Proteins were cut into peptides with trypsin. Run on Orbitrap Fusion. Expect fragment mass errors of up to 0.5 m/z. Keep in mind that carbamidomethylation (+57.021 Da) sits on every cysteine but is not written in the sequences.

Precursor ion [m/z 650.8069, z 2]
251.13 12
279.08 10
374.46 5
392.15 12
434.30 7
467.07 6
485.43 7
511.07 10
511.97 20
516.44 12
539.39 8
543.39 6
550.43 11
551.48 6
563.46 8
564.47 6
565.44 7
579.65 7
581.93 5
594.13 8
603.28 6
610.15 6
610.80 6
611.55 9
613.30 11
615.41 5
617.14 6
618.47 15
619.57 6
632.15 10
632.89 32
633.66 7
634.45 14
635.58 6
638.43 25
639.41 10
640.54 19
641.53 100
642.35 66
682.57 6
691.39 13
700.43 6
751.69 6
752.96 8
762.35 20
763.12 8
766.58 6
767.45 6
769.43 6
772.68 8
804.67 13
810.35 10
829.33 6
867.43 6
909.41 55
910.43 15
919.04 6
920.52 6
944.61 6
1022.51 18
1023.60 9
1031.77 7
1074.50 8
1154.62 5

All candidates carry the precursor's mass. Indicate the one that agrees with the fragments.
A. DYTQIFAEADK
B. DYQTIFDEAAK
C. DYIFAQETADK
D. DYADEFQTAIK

Best fit: C

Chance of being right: 0.99
Annotated peaks:
434.30	y_4
691.39	y_6
762.35	y_7
909.41	y_8
1022.51	y_9
511.97	y_9^2+
279.08	b_2
392.15	b_3
539.39	b_4
610.15	b_5
867.43	b_7
1154.62	b_10
251.13	a_2
641.53	parent-H2O^2+
910.43	y_8 M+1
1023.60	y_9 M+1